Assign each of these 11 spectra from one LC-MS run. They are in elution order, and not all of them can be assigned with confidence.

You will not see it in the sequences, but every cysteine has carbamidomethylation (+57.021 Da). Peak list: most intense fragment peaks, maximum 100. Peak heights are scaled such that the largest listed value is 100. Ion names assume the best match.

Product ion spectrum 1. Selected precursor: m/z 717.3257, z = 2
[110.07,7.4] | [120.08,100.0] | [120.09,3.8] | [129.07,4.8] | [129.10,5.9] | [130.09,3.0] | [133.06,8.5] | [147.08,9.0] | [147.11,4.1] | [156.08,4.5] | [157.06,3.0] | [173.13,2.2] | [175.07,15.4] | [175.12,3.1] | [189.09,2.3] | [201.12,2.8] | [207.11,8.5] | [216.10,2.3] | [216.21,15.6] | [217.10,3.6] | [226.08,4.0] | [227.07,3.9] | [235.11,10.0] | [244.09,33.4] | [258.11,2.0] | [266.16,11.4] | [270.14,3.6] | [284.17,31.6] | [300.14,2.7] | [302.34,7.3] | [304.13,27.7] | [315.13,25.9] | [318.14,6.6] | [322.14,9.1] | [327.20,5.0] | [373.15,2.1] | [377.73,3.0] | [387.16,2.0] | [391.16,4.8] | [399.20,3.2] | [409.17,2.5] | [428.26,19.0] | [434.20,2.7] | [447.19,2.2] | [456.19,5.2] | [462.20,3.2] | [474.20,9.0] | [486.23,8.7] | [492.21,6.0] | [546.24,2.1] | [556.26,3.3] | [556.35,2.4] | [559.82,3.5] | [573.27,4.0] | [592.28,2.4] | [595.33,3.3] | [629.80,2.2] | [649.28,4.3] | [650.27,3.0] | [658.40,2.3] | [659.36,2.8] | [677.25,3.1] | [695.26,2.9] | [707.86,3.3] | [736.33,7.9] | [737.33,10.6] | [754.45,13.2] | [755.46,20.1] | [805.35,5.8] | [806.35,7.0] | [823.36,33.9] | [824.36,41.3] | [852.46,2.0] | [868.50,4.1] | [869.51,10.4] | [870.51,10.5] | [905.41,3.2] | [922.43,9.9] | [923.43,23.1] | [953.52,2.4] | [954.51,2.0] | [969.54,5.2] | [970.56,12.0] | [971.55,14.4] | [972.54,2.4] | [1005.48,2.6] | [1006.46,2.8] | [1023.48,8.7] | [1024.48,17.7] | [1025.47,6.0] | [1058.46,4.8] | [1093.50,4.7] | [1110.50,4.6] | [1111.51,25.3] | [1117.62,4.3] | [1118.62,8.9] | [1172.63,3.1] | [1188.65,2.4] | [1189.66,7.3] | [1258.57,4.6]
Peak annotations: none made
Likeliest peptide: unassigned
Observed mass: 1432.637 Da
Part of the spectrum fits: SSFSTVSSYSDHK/2 at m/z 716.32, with 147.11 [y1]; 175.07 [b2]; 284.17 [y2]; 322.14 [b3]; 399.20 [y3]; 409.17 [b4]; 486.23 [y4]; 736.33 [y6]; 823.36 [y7]; 922.43 [y8]; 1023.48 [y9]; 1110.50 [y10]

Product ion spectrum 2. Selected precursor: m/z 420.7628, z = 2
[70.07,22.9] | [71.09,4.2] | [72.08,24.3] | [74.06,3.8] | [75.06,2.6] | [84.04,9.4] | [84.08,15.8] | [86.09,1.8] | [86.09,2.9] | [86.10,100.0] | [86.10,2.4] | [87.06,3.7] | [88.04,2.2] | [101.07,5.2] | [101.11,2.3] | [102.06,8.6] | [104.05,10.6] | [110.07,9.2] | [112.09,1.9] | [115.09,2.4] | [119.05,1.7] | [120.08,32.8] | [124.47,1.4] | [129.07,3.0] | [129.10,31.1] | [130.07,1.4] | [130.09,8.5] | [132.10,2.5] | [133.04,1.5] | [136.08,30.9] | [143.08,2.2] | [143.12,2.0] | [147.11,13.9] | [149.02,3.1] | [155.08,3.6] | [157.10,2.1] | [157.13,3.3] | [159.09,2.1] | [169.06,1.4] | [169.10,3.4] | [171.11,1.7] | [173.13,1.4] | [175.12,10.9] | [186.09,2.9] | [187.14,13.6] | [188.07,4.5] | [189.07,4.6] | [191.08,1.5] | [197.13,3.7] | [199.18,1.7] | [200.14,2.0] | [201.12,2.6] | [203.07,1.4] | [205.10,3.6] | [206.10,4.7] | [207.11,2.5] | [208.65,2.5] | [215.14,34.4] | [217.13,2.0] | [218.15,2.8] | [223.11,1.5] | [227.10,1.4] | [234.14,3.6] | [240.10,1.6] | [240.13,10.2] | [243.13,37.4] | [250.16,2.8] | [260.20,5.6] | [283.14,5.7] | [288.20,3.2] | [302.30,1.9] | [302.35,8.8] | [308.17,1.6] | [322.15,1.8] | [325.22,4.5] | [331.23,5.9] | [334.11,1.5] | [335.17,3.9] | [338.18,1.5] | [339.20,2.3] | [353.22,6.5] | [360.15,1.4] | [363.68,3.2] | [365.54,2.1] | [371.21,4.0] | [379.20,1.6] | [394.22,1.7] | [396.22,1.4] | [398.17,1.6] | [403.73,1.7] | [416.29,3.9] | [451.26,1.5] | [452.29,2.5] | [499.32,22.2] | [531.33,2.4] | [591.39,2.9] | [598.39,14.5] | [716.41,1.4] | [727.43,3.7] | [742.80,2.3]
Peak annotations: 147.11 [y1]; 218.15 [y2]; 598.39 [y6]; 727.43 [y7]; 243.13 [b2]; 129.10 [y1-H2O]; 130.09 [y1-NH3]; 200.14 [y2-H2O]; 201.12 [y2-NH3]; 215.14 [a2]; 70.07 [imm(P)]; 72.08 [imm(V)]; 84.04 [imm(E-H2O)]; 84.08 [imm(K-NH3)]; 86.10 [imm(L/I)]; 101.11 [imm(K)]; 102.06 [imm(E)]
Likeliest peptide: LEAVLPAK
Probability correct: 25%
Next best: anything else [75%]
Observed mass: 839.511 Da

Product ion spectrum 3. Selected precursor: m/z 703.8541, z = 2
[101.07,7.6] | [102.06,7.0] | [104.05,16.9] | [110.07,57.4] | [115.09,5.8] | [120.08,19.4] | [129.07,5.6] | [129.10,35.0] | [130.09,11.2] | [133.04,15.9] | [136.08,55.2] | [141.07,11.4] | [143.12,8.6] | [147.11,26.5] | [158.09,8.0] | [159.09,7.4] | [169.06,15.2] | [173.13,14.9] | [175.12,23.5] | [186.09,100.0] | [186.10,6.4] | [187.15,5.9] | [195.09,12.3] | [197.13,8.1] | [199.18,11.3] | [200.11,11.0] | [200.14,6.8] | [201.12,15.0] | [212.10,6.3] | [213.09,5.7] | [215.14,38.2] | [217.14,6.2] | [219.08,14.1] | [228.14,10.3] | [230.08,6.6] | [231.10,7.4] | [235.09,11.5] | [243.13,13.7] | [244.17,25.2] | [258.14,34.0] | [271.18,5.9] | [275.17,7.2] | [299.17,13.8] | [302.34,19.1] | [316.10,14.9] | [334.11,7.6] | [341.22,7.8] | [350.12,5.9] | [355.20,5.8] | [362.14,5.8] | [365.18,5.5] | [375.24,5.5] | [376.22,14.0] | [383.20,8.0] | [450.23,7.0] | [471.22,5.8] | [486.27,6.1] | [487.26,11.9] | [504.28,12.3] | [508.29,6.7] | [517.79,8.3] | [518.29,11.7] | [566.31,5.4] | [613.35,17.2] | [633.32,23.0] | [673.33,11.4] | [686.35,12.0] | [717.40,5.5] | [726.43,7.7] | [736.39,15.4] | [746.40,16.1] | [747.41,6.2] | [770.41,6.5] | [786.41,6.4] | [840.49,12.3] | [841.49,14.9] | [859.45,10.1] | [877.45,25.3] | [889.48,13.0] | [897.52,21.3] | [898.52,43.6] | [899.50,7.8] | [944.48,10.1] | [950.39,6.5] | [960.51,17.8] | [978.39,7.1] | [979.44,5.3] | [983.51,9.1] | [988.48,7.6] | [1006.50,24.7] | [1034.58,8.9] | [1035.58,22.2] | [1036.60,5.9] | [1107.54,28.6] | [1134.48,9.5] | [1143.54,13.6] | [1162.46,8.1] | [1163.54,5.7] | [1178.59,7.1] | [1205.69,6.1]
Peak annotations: none made
Likeliest peptide: none found
Observed mass: 1405.694 Da
Part of the spectrum fits: ANLTEMLEQTQK/2 at m/z 703.35, with 147.11 [y1]; 186.09 [b2]; 275.17 [y2]; 299.17 [b3]; 376.22 [y3]; 504.28 [y4]; 633.32 [y5]; 746.40 [y6]; 877.45 [y7]; 1107.54 [y9]

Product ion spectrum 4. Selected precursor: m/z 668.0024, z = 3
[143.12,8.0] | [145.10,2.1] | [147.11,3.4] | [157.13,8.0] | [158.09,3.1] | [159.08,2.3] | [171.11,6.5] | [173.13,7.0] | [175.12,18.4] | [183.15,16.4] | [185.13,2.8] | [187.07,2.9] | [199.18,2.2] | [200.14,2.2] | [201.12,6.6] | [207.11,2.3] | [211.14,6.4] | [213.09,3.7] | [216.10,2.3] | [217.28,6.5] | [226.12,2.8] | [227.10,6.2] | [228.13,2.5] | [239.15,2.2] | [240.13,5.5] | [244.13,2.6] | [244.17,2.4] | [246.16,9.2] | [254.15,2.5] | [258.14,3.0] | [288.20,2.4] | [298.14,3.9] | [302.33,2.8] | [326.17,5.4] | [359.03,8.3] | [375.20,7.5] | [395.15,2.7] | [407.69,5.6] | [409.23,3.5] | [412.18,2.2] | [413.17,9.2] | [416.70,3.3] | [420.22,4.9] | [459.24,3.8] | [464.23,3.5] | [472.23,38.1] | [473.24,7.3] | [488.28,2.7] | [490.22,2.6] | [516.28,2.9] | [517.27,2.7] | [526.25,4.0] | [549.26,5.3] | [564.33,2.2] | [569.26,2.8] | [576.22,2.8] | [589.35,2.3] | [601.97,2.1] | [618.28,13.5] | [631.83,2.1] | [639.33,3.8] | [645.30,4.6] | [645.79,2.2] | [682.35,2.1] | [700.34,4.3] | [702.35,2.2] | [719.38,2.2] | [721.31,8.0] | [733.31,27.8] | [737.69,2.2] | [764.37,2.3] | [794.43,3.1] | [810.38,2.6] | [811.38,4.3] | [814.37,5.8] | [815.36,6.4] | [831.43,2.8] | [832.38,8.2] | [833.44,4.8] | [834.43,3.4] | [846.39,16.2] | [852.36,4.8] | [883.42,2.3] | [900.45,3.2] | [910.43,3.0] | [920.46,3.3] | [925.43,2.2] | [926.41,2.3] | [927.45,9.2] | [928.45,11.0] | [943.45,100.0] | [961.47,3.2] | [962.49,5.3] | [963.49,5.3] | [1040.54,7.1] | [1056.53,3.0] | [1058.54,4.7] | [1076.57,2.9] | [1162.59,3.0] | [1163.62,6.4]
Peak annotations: none made
Likeliest peptide: no peptide assigned
Observed mass: 2000.985 Da
Part of the spectrum fits: QKYPEADLLPLDQDEAR/3 at m/z 667.67, with 175.12 [y1]; 246.16 [y2]; 375.20 [y3]; 420.22 [b3]; 490.22 [y4]; 517.27 [b4]; 618.28 [y5]; 733.31 [y6]; 832.38 [b7]; 846.39 [y7]; 943.45 [y8]; 1056.53 [y9]

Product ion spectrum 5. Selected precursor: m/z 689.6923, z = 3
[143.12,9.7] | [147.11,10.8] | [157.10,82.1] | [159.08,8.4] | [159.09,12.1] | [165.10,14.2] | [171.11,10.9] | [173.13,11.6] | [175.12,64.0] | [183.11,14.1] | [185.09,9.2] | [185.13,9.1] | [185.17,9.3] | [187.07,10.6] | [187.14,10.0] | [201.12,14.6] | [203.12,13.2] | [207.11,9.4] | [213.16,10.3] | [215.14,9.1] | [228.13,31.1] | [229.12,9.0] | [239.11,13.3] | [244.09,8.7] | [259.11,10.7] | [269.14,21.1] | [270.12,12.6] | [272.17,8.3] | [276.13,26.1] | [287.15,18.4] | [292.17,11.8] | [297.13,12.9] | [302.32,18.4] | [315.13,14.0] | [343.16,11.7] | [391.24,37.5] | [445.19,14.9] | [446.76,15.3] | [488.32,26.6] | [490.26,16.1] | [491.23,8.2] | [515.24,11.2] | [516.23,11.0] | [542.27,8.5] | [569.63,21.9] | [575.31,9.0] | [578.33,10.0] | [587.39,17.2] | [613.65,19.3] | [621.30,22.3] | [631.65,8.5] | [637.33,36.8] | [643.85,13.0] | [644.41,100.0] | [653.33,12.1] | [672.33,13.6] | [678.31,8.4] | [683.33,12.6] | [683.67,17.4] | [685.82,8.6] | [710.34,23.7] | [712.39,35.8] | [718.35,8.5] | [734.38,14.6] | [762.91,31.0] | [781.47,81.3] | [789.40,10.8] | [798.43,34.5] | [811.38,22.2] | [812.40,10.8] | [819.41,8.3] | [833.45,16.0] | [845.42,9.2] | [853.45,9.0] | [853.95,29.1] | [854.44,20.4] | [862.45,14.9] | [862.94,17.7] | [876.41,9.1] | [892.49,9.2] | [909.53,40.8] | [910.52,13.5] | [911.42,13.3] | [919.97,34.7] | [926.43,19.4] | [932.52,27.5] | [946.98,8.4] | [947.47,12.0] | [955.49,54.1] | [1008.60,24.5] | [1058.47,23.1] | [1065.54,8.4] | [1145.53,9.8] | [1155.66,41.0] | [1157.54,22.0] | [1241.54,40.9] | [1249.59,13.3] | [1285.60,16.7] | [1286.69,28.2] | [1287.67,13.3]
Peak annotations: none made
Likeliest peptide: not identified
Observed mass: 2066.055 Da

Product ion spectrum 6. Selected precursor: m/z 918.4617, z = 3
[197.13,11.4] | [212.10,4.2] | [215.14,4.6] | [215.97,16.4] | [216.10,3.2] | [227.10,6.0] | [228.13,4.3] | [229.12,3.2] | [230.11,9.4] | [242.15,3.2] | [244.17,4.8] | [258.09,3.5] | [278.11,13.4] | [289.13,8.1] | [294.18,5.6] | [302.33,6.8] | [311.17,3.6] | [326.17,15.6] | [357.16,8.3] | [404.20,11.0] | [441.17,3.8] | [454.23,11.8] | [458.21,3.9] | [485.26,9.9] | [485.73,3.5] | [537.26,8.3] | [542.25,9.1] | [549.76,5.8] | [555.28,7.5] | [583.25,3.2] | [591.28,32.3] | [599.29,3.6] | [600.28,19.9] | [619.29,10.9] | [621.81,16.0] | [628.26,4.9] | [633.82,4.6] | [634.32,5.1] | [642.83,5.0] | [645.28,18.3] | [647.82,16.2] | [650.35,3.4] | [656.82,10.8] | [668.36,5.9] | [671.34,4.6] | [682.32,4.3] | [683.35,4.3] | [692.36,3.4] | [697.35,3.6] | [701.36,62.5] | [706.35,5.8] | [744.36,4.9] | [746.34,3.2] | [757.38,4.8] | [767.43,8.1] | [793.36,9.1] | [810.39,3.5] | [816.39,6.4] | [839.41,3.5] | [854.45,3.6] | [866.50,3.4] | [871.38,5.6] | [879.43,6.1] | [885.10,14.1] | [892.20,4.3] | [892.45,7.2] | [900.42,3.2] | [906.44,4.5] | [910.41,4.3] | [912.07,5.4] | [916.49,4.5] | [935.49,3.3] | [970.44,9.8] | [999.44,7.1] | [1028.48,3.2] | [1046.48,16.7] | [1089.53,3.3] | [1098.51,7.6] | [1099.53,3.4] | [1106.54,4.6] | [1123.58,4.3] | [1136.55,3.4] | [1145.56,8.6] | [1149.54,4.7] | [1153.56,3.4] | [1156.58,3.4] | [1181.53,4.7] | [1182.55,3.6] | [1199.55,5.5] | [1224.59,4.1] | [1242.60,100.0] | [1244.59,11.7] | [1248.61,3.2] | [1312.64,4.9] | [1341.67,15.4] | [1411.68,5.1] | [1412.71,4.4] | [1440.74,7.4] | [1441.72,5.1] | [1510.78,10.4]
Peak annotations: 244.17 [y2]; 404.20 [y3]; 701.36 [y6]; 816.39 [y7]; 1046.48 [y9]; 1145.56 [y10]; 1242.60 [y11]; 621.81 [y11(2+)]; 1341.67 [y12]; 671.34 [y12(2+)]; 1440.74 [y13]; 289.13 [b2]; 645.28 [b5]; 871.38 [b7]; 970.44 [b8]; 485.73 [b8(2+)]; 1098.51 [b9]; 549.76 [b9(2+)]; 1199.55 [b10]; 600.28 [b10(2+)]; 1312.64 [b11]; 656.82 [b11(2+)]; 706.35 [b12(2+)]; 1510.78 [b13]; 683.35 [y6-H2O]; 900.42 [y8-NH3]; 1028.48 [y9-H2O]; 1224.59 [y11-H2O]; 628.26 [b5-NH3]; 1181.53 [b10-H2O]; 591.28 [b10-H2O(2+)]; 647.82 [b11-H2O(2+)]; 697.35 [b12-H2O(2+)]; 197.13 [internal VP]; 212.10 [internal QT-H2O]; 215.14 [internal TL]; 227.10 [internal PE]; 228.13 [internal VQ]; 229.12 [internal EV]; 230.11 [internal QT]; 258.09 [internal PC]; 326.17 [internal VPE]; 357.16 [internal PCV]; 454.23 [internal PEVQ]; 458.21 [internal PSLC]; 485.26 [internal KPCV]; 542.25 [internal PVETD]; 555.28 [internal PEVQT]; 583.25 [internal PCVPE]; 668.36 [internal PEVQTL]; 682.32 [internal PCVPEV]
Likeliest peptide: CKPCVPEVQTLVVPVETDPSLCPK at M+1
Probability correct: 90%
Next best: none
Calculated mass: 2751.3645 Da
Bonds covered: 15 of 23
Observed mass: 2752.363 Da (M+1 peak)

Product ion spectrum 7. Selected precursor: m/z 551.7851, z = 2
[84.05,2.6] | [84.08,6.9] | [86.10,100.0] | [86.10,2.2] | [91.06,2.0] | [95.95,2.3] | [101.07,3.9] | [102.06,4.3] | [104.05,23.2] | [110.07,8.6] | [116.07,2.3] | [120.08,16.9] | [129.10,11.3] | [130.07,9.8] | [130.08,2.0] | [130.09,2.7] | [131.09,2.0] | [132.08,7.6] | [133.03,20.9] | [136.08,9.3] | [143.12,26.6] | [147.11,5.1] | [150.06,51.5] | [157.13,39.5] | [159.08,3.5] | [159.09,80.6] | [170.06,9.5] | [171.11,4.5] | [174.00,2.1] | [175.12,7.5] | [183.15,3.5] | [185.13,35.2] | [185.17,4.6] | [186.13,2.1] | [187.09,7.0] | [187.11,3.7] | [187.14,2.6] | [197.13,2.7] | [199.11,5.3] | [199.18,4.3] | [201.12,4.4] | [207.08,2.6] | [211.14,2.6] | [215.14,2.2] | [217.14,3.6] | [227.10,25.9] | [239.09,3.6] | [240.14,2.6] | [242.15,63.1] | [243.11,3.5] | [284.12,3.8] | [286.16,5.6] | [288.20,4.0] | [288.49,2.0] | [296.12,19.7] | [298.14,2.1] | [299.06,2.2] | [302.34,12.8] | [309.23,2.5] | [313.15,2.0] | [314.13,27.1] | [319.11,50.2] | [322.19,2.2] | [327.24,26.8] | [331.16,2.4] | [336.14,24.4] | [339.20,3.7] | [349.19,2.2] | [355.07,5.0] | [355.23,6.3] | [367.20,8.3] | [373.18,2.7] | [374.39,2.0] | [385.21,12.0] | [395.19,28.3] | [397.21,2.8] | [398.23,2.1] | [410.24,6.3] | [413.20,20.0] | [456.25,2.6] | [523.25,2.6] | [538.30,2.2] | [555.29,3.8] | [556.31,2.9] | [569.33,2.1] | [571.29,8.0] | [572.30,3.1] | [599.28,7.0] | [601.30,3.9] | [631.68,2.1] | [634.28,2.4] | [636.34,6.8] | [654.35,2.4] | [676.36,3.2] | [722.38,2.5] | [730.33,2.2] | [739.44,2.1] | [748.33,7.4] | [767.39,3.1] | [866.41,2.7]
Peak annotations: 150.06 [y1]; 336.14 [y2]; 748.33 [y6]; 185.13 [b2]; 242.15 [b3]; 355.23 [b4]; 730.33 [y6-H2O]; 157.13 [a2]; 327.24 [a4]; 143.12 [internal LG-CO]; 171.11 [internal LG]; 183.15 [internal IP-CO]; 187.11 [internal SV]; 199.11 [internal PE-CO]; 211.14 [internal IP]; 227.10 [internal PE]; 286.16 [internal VW]; 296.12 [internal PES-H2O]; 314.13 [internal PES]; 373.18 [internal SVW]; 397.21 [internal GIPE]; 413.20 [internal PESV]; 599.28 [internal PESVW]; 84.05 [imm(E-H2O)]; 86.10 [imm(L/I)]; 102.06 [imm(E)]; 104.05 [imm(M)]; 159.09 [imm(W)]
Likeliest peptide: ALGIPESVWM
Probability correct: 45%
Next best: anything else [55%]
Observed mass: 1101.556 Da

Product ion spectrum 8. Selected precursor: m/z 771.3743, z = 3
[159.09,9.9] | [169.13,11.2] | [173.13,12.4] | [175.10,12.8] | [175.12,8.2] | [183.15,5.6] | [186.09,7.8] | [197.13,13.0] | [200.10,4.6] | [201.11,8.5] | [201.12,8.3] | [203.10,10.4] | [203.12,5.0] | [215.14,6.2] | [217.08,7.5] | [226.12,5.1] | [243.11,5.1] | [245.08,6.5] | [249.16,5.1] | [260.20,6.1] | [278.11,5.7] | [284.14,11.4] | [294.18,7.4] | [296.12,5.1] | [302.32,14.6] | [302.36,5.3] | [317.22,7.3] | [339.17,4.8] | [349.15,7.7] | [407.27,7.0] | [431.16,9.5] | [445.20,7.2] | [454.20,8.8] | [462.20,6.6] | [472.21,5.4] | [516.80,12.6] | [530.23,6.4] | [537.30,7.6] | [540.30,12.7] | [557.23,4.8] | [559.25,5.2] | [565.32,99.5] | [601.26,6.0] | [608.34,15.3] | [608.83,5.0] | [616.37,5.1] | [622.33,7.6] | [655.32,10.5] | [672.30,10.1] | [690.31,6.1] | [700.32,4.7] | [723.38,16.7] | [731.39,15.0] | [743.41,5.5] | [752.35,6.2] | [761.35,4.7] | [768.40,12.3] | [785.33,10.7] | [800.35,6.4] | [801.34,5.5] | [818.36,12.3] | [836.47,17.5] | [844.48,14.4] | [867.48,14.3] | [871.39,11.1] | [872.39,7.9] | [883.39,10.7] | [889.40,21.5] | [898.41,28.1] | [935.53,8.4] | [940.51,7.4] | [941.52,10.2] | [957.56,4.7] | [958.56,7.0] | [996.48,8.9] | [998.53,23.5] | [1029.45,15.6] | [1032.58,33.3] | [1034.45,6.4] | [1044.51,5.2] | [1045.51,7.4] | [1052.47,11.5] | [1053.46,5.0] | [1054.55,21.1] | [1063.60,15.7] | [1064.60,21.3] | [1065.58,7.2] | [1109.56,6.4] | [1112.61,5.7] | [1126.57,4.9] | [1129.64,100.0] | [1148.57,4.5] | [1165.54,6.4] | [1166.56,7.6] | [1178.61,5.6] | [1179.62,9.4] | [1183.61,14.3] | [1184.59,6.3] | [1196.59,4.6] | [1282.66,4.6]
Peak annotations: none made
Likeliest peptide: no confident match
Observed mass: 2311.101 Da
Part of the spectrum fits: TTPMSDVLGTKDPVVLDFFAR/3 at m/z 770.40, with 175.12 [y1]; 203.10 [b2]; 540.30 [y4]; 655.32 [y5]; 768.40 [y6]; 867.48 [y7]; 1063.60 [y9]

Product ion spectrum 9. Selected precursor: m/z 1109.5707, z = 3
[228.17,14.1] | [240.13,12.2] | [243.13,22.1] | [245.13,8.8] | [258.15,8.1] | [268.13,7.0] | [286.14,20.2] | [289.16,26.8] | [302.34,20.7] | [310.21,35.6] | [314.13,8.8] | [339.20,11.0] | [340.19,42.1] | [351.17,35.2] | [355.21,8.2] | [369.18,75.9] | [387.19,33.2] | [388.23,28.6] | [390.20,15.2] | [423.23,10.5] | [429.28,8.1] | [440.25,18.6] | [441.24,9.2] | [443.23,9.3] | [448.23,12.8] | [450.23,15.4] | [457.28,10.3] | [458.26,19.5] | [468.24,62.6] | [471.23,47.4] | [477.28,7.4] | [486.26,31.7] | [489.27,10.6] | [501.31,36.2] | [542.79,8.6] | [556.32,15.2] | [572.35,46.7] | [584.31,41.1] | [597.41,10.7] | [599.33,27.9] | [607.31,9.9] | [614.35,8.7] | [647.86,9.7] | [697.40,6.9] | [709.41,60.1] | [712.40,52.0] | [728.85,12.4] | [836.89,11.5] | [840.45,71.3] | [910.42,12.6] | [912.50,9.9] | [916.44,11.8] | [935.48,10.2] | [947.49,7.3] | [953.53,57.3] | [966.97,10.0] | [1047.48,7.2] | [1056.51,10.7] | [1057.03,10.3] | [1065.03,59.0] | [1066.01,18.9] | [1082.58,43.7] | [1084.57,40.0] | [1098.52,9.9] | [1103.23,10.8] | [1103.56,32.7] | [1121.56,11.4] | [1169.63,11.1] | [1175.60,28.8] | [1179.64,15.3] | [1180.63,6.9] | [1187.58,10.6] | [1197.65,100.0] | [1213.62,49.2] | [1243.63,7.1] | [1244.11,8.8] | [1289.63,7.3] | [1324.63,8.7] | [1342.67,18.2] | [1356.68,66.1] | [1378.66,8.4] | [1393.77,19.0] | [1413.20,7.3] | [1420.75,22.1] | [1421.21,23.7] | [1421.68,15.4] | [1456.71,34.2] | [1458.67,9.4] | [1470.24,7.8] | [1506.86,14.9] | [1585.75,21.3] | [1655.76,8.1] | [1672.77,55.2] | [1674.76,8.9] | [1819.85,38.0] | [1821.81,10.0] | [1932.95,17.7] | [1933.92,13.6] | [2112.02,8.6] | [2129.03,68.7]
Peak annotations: none made
Likeliest peptide: unknown
Observed mass: 3325.690 Da

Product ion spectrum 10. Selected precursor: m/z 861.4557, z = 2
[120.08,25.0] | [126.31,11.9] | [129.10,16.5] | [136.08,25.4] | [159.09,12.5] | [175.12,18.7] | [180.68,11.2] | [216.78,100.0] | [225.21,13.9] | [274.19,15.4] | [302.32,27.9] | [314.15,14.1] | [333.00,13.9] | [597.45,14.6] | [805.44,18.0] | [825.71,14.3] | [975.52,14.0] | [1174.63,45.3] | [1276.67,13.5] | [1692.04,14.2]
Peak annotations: none made
Likeliest peptide: unknown
Observed mass: 1720.897 Da

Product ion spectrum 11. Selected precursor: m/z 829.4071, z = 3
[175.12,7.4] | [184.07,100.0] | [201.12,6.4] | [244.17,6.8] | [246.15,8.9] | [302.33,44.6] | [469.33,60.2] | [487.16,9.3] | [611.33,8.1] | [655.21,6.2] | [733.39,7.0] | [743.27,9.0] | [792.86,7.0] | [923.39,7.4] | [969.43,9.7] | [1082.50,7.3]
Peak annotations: none made
Likeliest peptide: none found
Observed mass: 2485.199 Da

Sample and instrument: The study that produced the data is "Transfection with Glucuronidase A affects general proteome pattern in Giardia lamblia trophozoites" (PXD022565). Sample source (organism): Giardia duodenalis assemblage B. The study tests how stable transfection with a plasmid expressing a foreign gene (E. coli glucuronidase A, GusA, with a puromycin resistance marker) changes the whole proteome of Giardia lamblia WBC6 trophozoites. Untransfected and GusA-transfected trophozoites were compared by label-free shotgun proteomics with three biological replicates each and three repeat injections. Experimental condition: strain: WBC6; material: trophozoites; genotype: wild type (untransfected); medium: modified TYI-S-33. The protein sample was treated with trypsin for digestion. The fragmentation method was HCD, and the measurements were made on Q Exactive HF.